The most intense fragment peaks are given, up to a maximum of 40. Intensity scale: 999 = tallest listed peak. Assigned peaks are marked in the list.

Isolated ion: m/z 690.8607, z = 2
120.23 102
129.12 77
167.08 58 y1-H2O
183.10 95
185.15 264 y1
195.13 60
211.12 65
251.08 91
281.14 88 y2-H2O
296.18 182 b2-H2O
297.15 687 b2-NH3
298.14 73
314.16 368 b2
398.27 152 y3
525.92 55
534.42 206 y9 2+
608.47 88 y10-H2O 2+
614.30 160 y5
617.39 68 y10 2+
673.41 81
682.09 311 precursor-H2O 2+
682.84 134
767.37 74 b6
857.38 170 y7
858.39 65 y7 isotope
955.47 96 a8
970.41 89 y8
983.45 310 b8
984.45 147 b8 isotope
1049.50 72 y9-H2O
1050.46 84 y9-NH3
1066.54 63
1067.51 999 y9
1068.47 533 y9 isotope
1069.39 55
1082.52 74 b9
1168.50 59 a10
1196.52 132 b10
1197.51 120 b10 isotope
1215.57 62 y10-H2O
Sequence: FR(+10.01)PLNESEVNR(+10.01)
Estimated confidence: high
Other contenders: n/a
Calculated monoisotopic mass: 1379.7060 Da
Precursor mass error: +0.6 ppm
Matched intensity: 86%
Species: Homo sapiens
Observed mass: 1379.707 Da
Residues whose order the peaks leave open: N5-E6, S7-E8

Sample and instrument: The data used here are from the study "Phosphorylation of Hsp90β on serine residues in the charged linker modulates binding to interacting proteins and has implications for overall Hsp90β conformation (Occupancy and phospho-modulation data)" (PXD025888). Species sampled: Homo sapiens. MS instrument: Orbitrap Fusion. Low-resolution MS/MS; allow 0.5 m/z on fragment masses.